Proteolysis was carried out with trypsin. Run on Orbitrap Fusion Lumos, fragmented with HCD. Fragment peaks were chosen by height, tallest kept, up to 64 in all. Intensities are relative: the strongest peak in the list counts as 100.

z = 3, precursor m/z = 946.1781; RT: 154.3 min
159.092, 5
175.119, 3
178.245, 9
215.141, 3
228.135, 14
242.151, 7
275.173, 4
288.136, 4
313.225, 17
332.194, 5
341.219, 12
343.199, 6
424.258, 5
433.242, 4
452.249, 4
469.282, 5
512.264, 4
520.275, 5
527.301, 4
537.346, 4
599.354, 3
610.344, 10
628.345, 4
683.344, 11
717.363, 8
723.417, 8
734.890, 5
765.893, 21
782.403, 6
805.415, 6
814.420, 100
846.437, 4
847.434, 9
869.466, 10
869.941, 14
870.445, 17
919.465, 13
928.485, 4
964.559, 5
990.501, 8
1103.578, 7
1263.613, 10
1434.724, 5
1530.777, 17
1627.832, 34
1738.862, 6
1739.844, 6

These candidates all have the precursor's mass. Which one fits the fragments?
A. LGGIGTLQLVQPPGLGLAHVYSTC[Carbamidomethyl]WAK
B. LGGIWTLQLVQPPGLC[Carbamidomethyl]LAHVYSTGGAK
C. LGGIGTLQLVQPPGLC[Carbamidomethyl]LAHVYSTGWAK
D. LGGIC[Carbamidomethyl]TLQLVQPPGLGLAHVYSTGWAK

Option B: LGGIWTLQLVQPPGLC[Carbamidomethyl]LAHVYSTGGAK. Looking at matched b and y ions, we get 2 for A, 19 for B, 2 for C and 2 for D.

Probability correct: 99%
Peak labels: 159.092 is imm(W) | 215.141 is internal TL | 228.135 is b3 | 242.151 is internal LQ | 275.173 is y3 | 288.136 is internal WT | 313.225 is a4 | 332.194 is y4 | 341.219 is b4 | 343.199 is internal TLQ | 433.242 is y5 | 469.282 is internal QLVQ | 520.275 is y6 | 527.301 is b5 | 610.344 is b6-H2O | 628.345 is b6 | 683.344 is y7 | 717.363 is y14(2+) | 723.417 is b7-H2O | 765.893 is y15(2+) | 782.403 is y8 | 805.415 is y16-H2O(2+) | 814.420 is y16(2+) | 869.941 is y17-NH3(2+) | 870.445 is y17-NH3(2+)+i | 919.465 is y9 | 964.559 is b9-H2O | 990.501 is y10 | 1103.578 is y11 | 1263.613 is y12 | 1530.777 is y15 | 1627.832 is y16 | 1738.862 is y17-NH3